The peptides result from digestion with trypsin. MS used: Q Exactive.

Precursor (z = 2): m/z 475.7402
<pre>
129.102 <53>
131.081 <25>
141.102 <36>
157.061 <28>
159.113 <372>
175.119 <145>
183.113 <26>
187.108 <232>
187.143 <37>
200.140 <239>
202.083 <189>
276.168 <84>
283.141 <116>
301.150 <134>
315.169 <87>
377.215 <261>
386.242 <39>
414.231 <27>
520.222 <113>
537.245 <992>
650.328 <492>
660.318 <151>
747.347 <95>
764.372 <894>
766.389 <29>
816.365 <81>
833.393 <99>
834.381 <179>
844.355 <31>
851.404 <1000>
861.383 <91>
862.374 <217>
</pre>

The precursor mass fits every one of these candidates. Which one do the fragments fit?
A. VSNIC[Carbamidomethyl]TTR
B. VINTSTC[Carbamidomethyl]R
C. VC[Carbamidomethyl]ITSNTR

A, sequence VSNIC[Carbamidomethyl]TTR.

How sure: 99%
Fragment matches:
159.11	a2
175.12	y1
187.11	b2
202.08	int. SN
276.17	y2
283.14	b3-H2O
301.15	b3
315.17	int. SNI
377.22	y3
386.24	a4
414.23	b4
520.22	y4-NH3
537.25	y4
650.33	y5
747.35	y6-NH3
764.37	y6
833.39	y7-H2O
834.38	y7-NH3
851.40	y7